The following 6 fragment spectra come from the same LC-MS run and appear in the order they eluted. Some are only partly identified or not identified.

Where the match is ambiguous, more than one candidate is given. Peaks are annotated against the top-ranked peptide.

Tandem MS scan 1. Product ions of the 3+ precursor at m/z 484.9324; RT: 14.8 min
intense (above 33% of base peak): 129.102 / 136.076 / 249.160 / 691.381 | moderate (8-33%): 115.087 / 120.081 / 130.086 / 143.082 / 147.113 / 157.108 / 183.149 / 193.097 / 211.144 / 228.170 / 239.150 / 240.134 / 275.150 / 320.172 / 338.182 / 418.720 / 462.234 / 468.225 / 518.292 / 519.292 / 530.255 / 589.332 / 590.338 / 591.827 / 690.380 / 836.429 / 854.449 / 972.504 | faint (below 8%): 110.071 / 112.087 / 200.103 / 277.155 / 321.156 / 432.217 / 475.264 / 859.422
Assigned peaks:
147.113 → y1 +K
530.255 → y5
859.422 → y8 +NSK
972.504 → y9 +L
591.827 → y11^2+ +PL
691.381 → y13^2+ +AQ
143.082 → b2 +AA
129.102 → y1-18
130.086 → y1-17
690.380 → b7-18
115.087 → a2
Hits:
1. AAQPLLNSKPN[+0.9840]GNK (confidence 0.65)
2. AAQPLLNSKPNGN[+0.9840]K (confidence 0.15)

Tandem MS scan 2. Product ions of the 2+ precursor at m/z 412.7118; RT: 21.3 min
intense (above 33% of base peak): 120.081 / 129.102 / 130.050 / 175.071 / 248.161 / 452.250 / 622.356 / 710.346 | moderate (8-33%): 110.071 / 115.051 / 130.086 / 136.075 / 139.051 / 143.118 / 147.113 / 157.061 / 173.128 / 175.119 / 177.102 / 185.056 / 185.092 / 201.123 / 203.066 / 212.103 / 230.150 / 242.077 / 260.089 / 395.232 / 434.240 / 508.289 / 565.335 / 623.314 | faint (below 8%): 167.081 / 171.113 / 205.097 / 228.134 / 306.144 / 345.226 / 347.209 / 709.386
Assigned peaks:
147.113 → y1 +K
248.161 → y2 +T
395.232 → y3 +F
452.250 → y4 +G
565.335 → y5 +I
622.356 → y6 +G
709.386 → y7 +S
203.066 → b2 +DS
260.089 → b3 +G
129.102 → y1-18
130.086 → y1-17
230.150 → y2-18
434.240 → y4-18
185.056 → b2-18
242.077 → b3-18
175.071 → a2
143.118 → int. GI-28
171.113 → int. GI
177.102 → int. GF-28
205.097 → int. GF
228.134 → int. GIG
306.144 → int. GFT
120.081 → imm(F)
Hits:
1. DSGIGFTK (confidence 0.99)
Theoretical neutral mass: 823.4076 Da

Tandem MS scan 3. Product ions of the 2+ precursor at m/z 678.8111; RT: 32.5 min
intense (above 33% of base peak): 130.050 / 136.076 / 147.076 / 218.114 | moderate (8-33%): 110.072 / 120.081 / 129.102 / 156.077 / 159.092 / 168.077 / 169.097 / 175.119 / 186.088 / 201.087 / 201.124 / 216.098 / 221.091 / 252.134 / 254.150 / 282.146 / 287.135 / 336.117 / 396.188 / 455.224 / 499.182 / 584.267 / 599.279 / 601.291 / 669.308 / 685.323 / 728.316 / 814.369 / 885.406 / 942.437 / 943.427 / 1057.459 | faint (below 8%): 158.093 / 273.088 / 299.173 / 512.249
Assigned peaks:
175.119 → y1 +R
685.323 → y5
814.369 → y6 +E
885.406 → y7 +A
942.437 → y8 +G
1057.459 → y9 +D
186.088 → b2 +QG
299.173 → b3 +I
168.077 → b2-18
282.146 → b3-17
396.188 → b4-18
158.093 → a2
669.308 → precursor-18^2+
120.081 → imm(F)
136.076 → imm(Y)
Hits:
1. QGIDGAEYEFAR via the M+1 peak (confidence 0.90)
Theoretical neutral mass: 1354.6153 Da

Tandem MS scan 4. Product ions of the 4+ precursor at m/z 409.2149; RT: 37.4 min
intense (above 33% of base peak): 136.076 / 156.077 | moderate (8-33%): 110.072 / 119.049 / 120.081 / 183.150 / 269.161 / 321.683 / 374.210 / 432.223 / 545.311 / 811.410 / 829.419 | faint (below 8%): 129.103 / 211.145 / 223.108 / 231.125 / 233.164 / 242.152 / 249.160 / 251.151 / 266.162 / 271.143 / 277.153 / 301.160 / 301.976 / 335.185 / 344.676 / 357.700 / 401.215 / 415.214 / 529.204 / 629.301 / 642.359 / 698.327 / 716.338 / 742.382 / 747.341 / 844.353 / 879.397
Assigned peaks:
156.077 → y1 +H
269.161 → y2 +L
432.223 → y3 +Y
545.311 → y4 +I
642.359 → y5 +P
321.683 → y5^2+
266.162 → b2 +KH
629.301 → b5 +SEF
742.382 → b6 +I
829.419 → b7 +S
415.214 → b7^2+
251.151 → y2-18
335.185 → b3-18
811.410 → b7-18
183.150 → int. PI-28
211.145 → int. PI
249.160 → int. IY-28
277.153 → int. IY
110.072 → imm(H)
120.081 → imm(F)
136.076 → imm(Y)
Hits:
1. KHSEFISYPIYLH (confidence 0.99)
Theoretical neutral mass: 1632.8300 Da

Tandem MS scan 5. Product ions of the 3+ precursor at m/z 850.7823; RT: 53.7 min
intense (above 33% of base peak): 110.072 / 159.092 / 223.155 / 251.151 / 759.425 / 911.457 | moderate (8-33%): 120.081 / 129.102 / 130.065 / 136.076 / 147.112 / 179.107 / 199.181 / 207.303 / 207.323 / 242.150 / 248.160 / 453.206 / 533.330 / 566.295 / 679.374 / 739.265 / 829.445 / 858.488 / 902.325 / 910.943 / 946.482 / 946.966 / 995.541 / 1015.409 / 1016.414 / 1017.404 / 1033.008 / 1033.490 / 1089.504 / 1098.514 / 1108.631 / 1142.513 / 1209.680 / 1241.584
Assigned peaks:
147.112 → y1 +K
248.160 → y2 +T
533.330 → y5 +TLA
759.425 → y7 +PE
858.488 → y8 +V
995.541 → y9 +H
1108.631 → y10 +L
1209.680 → y11 +T
251.151 → b2 +HL
453.206 → b4 +SD
566.295 → b5 +L
679.374 → b6 +L
1142.513 → b10
1241.584 → b11 +V
129.102 → y1-18
223.155 → a2
110.072 → imm(H)
Hits:
1. HLSDLLNM[+15.9949]SDVVTLHVPETLATK via the M+1 peak (confidence 0.99)
Theoretical neutral mass: 2548.3207 Da

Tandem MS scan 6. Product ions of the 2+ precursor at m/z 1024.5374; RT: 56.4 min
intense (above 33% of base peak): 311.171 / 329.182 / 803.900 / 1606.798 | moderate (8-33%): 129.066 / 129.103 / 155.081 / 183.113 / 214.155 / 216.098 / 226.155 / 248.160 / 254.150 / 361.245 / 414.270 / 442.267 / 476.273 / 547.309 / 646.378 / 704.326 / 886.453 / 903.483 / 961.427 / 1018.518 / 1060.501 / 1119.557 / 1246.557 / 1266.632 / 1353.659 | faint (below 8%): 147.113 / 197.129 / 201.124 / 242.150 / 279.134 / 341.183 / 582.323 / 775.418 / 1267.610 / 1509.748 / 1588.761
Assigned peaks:
147.113 → y1 +K
248.160 → y2 +T
361.245 → y3 +L
476.273 → y4 +D
547.309 → y5 +A
646.378 → y6 +V
775.418 → y7 +E
903.483 → y8 +Q
1018.518 → y9 +D
1119.557 → y10 +T
1266.632 → y11 +F
1353.659 → y12 +S
1509.748 → y14 +GV
1606.798 → y15 +P
803.900 → y15^2+
201.124 → b2 +LS
329.182 → b3 +Q
442.267 → b4 +I
129.103 → y1-18
886.453 → y8-17
183.113 → b2-18
311.171 → b3-18
414.270 → a4
155.081 → int. PG
214.155 → int. QI-28
216.098 → int. SQ
242.150 → int. QI
254.150 → int. PGV
341.183 → int. PGVS
Hits:
1. LSQIPGVSFTDQEVADLTK (confidence 0.99)
Theoretical neutral mass: 2047.0474 Da

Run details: The protease here was trypsin. The peptide ions were fragmented by HCD; the mass spectrometer was Q Exactive.